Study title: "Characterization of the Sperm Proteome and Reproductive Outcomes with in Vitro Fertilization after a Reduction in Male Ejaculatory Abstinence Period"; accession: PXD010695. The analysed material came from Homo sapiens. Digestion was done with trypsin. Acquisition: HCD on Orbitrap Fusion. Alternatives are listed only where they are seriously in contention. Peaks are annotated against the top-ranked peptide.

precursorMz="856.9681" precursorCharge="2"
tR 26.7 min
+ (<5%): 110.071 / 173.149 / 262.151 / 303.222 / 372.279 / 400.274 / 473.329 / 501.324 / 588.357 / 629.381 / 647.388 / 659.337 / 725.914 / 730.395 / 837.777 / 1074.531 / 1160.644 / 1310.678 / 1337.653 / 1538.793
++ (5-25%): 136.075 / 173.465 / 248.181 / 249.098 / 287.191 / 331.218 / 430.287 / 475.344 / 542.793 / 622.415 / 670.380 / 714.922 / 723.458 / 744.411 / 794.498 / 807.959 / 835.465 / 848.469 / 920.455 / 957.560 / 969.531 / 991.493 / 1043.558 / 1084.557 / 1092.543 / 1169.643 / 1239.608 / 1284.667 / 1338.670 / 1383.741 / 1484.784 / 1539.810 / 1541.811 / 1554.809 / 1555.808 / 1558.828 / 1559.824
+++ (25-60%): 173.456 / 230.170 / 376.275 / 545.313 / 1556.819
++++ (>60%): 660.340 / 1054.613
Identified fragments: 376.275 y1, 670.380 y3, 969.531 y6, 1084.557 y7, 287.191 b1, 400.274 b2, 501.324 b3, 629.381 b4, 744.411 b5, 1043.558 b8, 1337.653 b10, 372.279 a2, 473.329 a3, 136.075 Y immonium, 230.170 whole tag
Match: (tmt)-GITQN(deam)ALDYMK(tmt)
ID confidence: 0.99
Chemical formula: C70[13C]8H127N15[15N]2O23S
Calculated monoisotopic mass: 1711.9221 Da
Error: -0.2 ppm
Intensity explained: 22%
Cleavages seen: 7 of 10
From protein: E3 ubiquitin-protein ligase UBR4 (UBR4, Q5T4S7)
Protein positions: 4686-4696
Precursor neutral mass: 1711.922 Da
Residues the ladder does not order: A6-D8, Y9-M10